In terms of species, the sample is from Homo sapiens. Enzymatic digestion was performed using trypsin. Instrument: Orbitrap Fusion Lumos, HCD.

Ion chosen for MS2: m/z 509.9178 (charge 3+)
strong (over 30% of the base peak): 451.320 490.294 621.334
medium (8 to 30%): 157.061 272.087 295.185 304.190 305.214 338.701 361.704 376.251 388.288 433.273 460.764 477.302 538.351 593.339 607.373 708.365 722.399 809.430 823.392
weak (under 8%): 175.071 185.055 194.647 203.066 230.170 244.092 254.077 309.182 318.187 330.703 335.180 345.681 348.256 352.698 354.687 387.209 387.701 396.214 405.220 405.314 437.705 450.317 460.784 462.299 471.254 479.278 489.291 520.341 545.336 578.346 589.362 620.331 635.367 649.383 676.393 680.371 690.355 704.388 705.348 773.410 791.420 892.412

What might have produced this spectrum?
  [TMTpro]-AGGMSDS[Phospho]SK[TMTpro] (confidence 0.98)

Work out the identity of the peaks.
175.071 -> internal-SD-CO | 185.055 -> internal-SD-H2O | 203.066 -> internal-SD | 304.190 -> y3-H3PO4++ | 305.214 -> intact tag | 348.256 -> a1 | 361.704 -> y4-H3PO4++ | 376.251 -> b1 | 405.220 -> y5-H3PO4++ | 433.273 -> b2 | 451.320 -> y1 | 462.299 -> a3 | 490.294 -> b3 | 520.341 -> y2-H2O | 538.351 -> y2 | 593.339 -> a4 | 607.373 -> y3-H3PO4 | 621.334 -> b4 | 680.371 -> a5 | 690.355 -> b5-H2O | 705.348 -> y3 | 708.365 -> b5 | 722.399 -> y4-H3PO4 | 809.430 -> y5-H3PO4 | 823.392 -> b6 | 892.412 -> b7-H3PO4